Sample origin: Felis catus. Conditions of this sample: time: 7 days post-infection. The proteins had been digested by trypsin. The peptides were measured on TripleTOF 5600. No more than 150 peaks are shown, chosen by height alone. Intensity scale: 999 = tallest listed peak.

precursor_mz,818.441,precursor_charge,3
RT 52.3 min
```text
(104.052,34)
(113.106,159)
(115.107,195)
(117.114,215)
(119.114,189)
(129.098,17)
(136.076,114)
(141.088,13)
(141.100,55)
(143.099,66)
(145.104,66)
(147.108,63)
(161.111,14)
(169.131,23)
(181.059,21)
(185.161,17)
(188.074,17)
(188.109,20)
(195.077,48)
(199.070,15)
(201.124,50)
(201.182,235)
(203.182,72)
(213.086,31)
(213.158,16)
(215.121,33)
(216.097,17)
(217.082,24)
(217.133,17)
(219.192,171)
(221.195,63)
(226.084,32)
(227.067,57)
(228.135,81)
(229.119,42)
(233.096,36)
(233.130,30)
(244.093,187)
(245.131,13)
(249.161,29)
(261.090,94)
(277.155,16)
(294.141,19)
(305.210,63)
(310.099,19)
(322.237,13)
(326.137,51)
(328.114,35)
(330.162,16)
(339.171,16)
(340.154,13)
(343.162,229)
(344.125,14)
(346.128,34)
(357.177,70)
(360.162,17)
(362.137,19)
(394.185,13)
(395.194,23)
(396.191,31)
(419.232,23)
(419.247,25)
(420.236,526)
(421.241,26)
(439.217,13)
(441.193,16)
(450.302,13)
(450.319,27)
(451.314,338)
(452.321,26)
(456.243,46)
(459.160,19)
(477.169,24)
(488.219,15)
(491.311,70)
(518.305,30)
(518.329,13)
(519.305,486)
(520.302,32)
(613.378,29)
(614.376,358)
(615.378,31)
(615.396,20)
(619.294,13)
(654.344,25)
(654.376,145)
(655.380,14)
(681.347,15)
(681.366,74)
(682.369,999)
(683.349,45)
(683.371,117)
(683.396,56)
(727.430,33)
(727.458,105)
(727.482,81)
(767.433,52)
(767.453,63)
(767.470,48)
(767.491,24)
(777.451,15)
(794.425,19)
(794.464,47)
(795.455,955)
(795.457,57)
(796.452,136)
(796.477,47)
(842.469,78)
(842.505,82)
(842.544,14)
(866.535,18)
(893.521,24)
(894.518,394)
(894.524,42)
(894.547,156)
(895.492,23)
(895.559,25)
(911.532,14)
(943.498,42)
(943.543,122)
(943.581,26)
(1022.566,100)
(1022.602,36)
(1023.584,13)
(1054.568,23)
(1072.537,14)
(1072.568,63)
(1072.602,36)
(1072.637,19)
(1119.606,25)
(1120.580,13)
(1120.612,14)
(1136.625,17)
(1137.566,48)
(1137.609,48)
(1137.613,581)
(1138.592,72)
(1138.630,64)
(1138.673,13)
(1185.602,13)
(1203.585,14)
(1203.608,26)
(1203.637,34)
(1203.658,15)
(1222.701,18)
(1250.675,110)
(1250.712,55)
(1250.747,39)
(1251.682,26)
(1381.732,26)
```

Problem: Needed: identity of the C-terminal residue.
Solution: K (lysine).

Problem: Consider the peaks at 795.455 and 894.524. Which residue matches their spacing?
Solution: The difference is 99.069, which corresponds to valine (V), residue mass 99.068.

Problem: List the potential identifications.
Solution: {"[+304.2054]-DVYIVQDLMETDLYK[+304.2054]": 0.99}

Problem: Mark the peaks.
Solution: 104.05 (imm M); 113.11 (reporter); 115.11 (reporter); 117.11 (reporter); 119.11 (reporter); 136.08 (imm Y); 199.07 (internal TD-H2O); 201.12 (internal DL-CO); 213.16 (internal IV); 216.10 (internal QD-CO); 217.08 (internal TD); 228.14 (internal VQ); 229.12 (internal DL); 233.10 (internal ME-CO); 244.09 (internal QD); 245.13 (internal LM); 249.16 (internal YI-CO); 261.09 (internal ME); 277.16 (internal YI); 305.21 (cleaved tag); 330.16 (internal TDL); 343.16 (internal VQD); 344.13 (internal MET-H2O); 357.18 (internal QDL); 362.14 (internal MET); 420.24 (b1); 421.24 (b1 isotope); 451.31 (y1); 452.32 (y1 isotope); 456.24 (internal IVQD); 488.22 (internal QDLM); 491.31 (a2); 519.31 (b2); 614.38 (y2); 615.38 (y2 isotope); 654.38 (a3); 655.38 (a3 isotope); 682.37 (b3); 683.37 (b3 isotope); 727.46 (y3); 767.45 (a4); 777.45 (b4-H2O); 795.46 (b4); 796.45 (b4 isotope); 842.51 (y4); 894.52 (b5); 943.54 (y5); 1022.57 (b6); 1054.57 (y6-H2O); 1072.57 (y6); 1119.61 (b7-H2O); 1120.58 (b7-NH3); 1120.61 (b7-H2O isotope); 1137.61 (b7); 1185.60 (y7-H2O); 1203.64 (y7); 1250.68 (b8); 1251.68 (b8 isotope); 1381.73 (b9)

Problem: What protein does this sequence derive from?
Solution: Mitogen-activated protein kinase (MAPK3, A0ABI7ZVT5), residues 117 to 131.

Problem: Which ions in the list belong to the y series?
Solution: y1, y2, y3, y4, y5, y6 and y7.

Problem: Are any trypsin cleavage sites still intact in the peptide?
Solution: None present.

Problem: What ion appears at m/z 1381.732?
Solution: That's b9 at m/z 1381.732, in other words the first 9 residues (DVYIVQDLM), charge 1+.